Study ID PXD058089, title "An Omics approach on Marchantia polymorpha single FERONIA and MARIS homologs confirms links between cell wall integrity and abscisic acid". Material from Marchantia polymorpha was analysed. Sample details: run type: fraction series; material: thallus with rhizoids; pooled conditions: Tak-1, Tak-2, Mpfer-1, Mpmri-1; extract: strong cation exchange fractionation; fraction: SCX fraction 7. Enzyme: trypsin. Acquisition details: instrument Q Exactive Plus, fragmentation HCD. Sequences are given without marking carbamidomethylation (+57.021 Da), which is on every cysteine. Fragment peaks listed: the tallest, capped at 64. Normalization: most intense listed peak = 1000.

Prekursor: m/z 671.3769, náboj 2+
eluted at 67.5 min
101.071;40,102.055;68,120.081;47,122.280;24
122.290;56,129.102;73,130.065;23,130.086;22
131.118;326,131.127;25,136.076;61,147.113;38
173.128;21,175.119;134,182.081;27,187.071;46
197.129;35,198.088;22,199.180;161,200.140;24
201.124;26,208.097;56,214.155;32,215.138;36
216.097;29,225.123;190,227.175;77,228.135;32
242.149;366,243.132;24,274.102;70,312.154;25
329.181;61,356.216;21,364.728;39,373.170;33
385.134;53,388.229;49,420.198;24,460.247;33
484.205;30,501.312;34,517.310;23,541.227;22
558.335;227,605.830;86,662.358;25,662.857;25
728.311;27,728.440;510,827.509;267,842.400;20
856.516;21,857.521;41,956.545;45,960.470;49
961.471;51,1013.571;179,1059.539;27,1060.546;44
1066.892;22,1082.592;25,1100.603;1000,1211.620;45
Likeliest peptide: LQSGEVGIGLNVR
Chance of being right: 99%
Modified residues: none; Monoisotopic mass: 1340.7412 Da; Bond coverage: 9 of 12; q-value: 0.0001; Protein's organism: Marchantia polymorpha; Neutral mass: 1340.739 Da; Order not shown by the fragments: L1-Q2, G7-I8, N11-V12
Fragment matches: 101.071: immonium Q, 102.055: immonium E, 175.119: y1, 187.071: int. GE, 198.088: int. QS-H2O, 200.140: int. LN-CO, 214.155: a2, 216.097: int. QS, 225.123: b2-NH3, 228.135: int. LN, 242.149: b2, 274.102: int. SGE, 312.154: b3-NH3, 329.181: b3, 373.170: int. SGEV, 388.229: y3, 501.312: y4, 558.335: y5, 605.830: y12-H2O 2+, 662.857: precursor-NH3 2+, 728.440: y7, 827.509: y8, 956.545: y9, 1013.571: y10, 1082.592: y11-H2O, 1100.603: y11